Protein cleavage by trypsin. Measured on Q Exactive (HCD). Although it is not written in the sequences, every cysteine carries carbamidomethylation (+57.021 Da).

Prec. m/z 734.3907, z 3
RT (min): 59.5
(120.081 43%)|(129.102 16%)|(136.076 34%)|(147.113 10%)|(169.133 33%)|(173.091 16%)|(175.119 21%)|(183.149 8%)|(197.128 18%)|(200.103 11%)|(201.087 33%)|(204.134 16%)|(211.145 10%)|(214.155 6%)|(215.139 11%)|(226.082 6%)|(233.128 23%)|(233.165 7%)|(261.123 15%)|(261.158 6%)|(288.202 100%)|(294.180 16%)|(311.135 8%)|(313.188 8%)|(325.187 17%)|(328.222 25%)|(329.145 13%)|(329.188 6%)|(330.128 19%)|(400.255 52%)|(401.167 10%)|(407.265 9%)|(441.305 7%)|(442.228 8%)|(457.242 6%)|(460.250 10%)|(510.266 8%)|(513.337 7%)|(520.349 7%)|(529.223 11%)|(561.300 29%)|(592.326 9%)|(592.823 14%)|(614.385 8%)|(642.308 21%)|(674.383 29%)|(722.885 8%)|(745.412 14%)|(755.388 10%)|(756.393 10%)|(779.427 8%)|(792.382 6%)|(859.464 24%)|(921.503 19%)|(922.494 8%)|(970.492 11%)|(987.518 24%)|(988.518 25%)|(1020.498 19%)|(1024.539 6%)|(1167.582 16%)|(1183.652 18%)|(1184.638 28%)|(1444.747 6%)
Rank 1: KIDGYNTLDFLGSYTLPVGK
Certainty: high
Modifications: none
Precursor mass error: +3.9 ppm
Intensity explained: 22%
Bond coverage: 8 of 19
Explained peaks:
(120.081 43%) (immonium F)|(129.102 16%) (y1-H2O)|(136.076 34%) (immonium Y)|(147.113 10%) (y1)|(169.133 33%) (?)|(173.091 16%) (?)|(175.119 21%) (?)|(183.149 8%) (?)|(197.128 18%) (?)|(200.103 11%) (?)|(201.087 33%) (?)|(204.134 16%) (y2)|(211.145 10%) (?)|(214.155 6%) (?)|(215.139 11%) (?)|(226.082 6%) (?)|(233.128 23%) (?)|(233.165 7%) (?)|(261.123 15%) (?)|(261.158 6%) (?)|(288.202 100%) (?)|(294.180 16%) (?)|(311.135 8%) (?)|(313.188 8%) (?)|(325.187 17%) (?)|(328.222 25%) (?)|(329.145 13%) (?)|(329.188 6%) (?)|(330.128 19%) (?)|(400.255 52%) (y4)|(401.167 10%) (?)|(407.265 9%) (?)|(441.305 7%) (?)|(442.228 8%) (?)|(457.242 6%) (?)|(460.250 10%) (?)|(510.266 8%) (?)|(513.337 7%) (y5)|(520.349 7%) (?)|(529.223 11%) (?)|(561.300 29%) (?)|(592.326 9%) (?)|(592.823 14%) (?)|(614.385 8%) (y6)|(642.308 21%) (?)|(674.383 29%) (?)|(722.885 8%) (?)|(745.412 14%) (?)|(755.388 10%) (?)|(756.393 10%) (?)|(779.427 8%) (?)|(792.382 6%) (b7)|(859.464 24%) (?)|(921.503 19%) (y9)|(922.494 8%) (?)|(970.492 11%) (?)|(987.518 24%) (?)|(988.518 25%) (?)|(1020.498 19%) (b9)|(1024.539 6%) (?)|(1167.582 16%) (?)|(1183.652 18%) (?)|(1184.638 28%) (?)|(1444.747 6%) (?)